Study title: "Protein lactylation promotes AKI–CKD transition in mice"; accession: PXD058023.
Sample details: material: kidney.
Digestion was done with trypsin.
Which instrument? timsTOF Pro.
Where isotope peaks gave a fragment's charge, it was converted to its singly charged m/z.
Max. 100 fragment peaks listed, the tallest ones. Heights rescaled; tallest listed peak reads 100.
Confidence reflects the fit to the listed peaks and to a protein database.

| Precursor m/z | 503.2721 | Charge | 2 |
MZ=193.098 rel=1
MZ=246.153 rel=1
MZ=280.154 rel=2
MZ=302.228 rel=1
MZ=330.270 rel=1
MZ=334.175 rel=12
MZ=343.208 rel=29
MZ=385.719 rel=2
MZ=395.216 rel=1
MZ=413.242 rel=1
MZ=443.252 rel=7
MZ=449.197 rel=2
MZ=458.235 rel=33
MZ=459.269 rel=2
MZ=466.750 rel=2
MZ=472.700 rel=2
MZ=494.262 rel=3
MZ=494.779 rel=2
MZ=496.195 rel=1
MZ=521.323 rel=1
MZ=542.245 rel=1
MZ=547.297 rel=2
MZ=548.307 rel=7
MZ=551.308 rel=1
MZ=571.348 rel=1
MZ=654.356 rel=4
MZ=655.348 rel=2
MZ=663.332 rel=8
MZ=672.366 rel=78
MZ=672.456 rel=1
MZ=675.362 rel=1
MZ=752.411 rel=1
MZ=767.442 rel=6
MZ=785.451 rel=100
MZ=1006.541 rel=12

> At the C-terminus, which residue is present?
The residue is arginine (R).

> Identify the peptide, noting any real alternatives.
GYLK(hib)DPAR 90%

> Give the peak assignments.
246.15: y2, 343.21: y3, 458.24: y4, 672.37: y5, 785.45: y6, 334.18: b3, 548.31: b4, 663.33: b5, 654.36: y5-H2O, 767.44: y6-H2O, 193.10: a2, 494.26: p-H2O²⁺, 443.25: LK(hib)D internal

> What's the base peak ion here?
What appears at m/z 785.451 is y6, namely the last 6 residues (LKDPAR), charge 1+.

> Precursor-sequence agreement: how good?
Using the theoretical m/z of 503.2718, one obtains an error of +0.5 ppm.

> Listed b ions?
b3, b4 and b5.

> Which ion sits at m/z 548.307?
It is b4 at m/z 548.307: the first 4 residues (GYLK), charge 1+.